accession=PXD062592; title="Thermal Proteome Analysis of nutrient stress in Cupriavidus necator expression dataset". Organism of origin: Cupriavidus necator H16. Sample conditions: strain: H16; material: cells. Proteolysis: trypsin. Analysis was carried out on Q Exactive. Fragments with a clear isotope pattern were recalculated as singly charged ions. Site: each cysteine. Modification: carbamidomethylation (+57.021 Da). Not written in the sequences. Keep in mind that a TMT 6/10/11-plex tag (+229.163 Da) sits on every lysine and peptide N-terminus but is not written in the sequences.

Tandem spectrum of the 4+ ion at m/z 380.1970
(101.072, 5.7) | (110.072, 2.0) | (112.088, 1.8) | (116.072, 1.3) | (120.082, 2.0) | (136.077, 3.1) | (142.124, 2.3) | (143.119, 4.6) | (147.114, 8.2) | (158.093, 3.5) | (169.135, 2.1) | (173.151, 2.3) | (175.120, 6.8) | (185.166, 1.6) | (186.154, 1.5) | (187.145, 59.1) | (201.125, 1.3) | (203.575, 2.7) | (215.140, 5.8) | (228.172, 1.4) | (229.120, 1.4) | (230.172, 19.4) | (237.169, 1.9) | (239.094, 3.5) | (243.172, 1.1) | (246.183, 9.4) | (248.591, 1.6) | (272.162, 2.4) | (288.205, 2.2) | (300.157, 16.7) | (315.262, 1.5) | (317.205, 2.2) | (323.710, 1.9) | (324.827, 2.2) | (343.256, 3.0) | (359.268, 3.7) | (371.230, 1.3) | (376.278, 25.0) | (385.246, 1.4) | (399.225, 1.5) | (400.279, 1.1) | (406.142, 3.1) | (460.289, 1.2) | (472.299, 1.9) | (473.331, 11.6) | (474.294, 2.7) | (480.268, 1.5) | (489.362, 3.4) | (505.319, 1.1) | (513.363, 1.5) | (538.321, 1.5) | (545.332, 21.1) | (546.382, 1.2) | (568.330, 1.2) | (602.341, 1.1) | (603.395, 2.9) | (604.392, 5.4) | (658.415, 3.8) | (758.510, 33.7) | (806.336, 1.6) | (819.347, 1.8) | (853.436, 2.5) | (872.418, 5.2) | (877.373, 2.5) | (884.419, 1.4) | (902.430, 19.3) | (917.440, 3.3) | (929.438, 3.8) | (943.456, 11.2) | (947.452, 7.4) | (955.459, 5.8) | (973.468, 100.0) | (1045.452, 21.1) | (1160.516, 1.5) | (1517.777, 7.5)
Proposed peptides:
1. SYANAGVDPK, carrying a calcium ion in place of two protons (+37.947 Da) at an undetermined site, probability 0.40
Ions assigned: 136.077 is imm Y, 230.172 is cleaved tag, 237.169 is y2++, 317.205 is b1, 376.278 is y1, 473.331 is y2, 480.268 is b2, 853.436 is y6, 1045.452 is b8, 1517.777 is p